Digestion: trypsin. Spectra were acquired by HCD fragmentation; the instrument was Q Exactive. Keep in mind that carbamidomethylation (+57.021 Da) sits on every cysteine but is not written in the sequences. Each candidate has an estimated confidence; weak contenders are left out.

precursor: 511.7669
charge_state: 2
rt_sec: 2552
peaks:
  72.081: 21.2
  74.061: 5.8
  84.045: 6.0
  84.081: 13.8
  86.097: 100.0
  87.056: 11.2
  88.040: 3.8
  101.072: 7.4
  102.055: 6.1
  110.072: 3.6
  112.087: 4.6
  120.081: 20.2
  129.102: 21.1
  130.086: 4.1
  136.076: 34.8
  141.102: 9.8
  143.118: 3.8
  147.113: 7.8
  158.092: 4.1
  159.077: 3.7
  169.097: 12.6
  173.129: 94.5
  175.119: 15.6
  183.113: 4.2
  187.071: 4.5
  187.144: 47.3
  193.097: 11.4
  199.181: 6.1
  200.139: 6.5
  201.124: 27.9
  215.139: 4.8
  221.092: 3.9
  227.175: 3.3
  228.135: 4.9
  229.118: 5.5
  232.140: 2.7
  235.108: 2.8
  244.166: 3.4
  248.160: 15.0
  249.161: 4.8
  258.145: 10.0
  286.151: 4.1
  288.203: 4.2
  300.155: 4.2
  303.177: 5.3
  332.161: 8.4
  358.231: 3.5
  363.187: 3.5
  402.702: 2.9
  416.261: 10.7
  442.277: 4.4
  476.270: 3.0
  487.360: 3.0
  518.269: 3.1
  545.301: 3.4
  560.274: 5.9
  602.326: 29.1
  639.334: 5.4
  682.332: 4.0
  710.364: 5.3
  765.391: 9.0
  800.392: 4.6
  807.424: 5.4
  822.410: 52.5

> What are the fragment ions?
175.119 (y1), 232.140 (y2), 303.177 (y3), 416.261 (y4), 545.301 (y5), 602.326 (y6), 765.391 (y7), 822.410 (y8), 201.124 (b2), 258.145 (b3), 158.092 (y1-NH3), 286.151 (y3-NH3), 402.702 (y8-H2O^2), 183.113 (b2-H2O), 173.129 (a2), 159.077 (internal GE-CO), 187.071 (internal GE), 193.097 (internal GY-CO), 221.092 (internal GY), 300.155 (internal GEL), 84.045 (imm E-H2O), 86.097 (imm L/I), 102.055 (imm E), 112.087 (imm R-NH3), 136.076 (imm Y)

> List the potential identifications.
SLGYGELAGR [near certain]

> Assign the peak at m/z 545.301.
The peak at m/z 545.301 belongs to y5, i.e. the last 5 residues (ELAGR), charge 1+.

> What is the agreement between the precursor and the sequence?
The theoretical m/z is 511.7669, which gives an error of 0.0 ppm.

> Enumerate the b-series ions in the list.
b2 and b3.